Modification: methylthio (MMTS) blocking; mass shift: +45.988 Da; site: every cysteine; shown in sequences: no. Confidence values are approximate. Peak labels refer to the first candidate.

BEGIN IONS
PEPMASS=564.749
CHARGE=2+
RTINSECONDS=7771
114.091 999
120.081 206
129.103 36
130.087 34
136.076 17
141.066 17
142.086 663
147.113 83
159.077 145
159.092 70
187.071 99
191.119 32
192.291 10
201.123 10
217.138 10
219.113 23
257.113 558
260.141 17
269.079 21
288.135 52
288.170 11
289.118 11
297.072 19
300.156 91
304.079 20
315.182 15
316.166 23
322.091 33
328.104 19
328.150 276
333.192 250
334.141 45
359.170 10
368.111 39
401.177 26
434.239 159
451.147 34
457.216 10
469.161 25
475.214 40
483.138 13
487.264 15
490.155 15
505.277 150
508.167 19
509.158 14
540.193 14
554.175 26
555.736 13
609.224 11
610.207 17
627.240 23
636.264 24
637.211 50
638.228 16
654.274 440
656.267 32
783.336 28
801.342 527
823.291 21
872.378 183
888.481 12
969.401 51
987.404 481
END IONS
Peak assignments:
* 147.113 = y1 +K
* 333.192 = y2 +W
* 434.239 = y3 +T
* 505.277 = y4 +A
* 654.274 = y5 +C
* 801.342 = y6 +F
* 401.177 = y6++
* 872.378 = y7 +A
* 987.404 = y8 +D
* 142.086 = b1 +(ac)-V
* 257.113 = b2 +D
* 328.150 = b3 +A
* 475.214 = b4 +F
* 129.103 = y1-H2O
* 130.087 = y1-NH3
* 315.182 = y2-H2O
* 316.166 = y2-NH3
* 487.264 = y4-H2O
* 636.264 = y5-H2O
* 783.336 = y6-H2O
* 969.401 = y8-H2O
* 114.091 = a1
* 300.156 = a3
* 555.736 = precursor-H2O++
* 159.077 = internal DA-CO
* 187.071 = internal DA
* 191.119 = internal AF-CO
* 219.113 = internal AF
* 260.141 = internal TW-CO
* 269.079 = internal FC-CO
* 288.135 = internal TW
* 297.072 = internal FC
* 304.079 = internal CAT-H2O
* 322.091 = internal CAT
* 334.141 = internal DAF
* 359.170 = internal ATW
* 368.111 = internal AFC
* 483.138 = internal DAFC
* 508.167 = internal CATW
* 120.081 = imm(F)
* 159.092 = imm(W)
Plausible peptides:
  (ac)-VDAFCATWK 0.99
Elemental formula: C51H73N11O14S2 | Theoretical neutral mass: 1127.4780 Da | Share of listed intensity explained: 93% | Cleavages seen: 8 of 8 | From protein: Fatty acid-binding protein, brain (Fabp7, P55051) | Position in protein: 2-10 | Residues whose order the peaks leave open: none

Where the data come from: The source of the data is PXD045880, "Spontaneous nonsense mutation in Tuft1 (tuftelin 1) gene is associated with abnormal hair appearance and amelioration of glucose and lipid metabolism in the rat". Species of origin: Rattus norvegicus. Recorded for this sample: strain: BXH6 recombinant inbred; material: liver; genotype: wild type. Proteins were subjected to digestion with trypsin. The mass spectrometer used was Orbitrap Exploris 480, with HCD as the fragmentation method.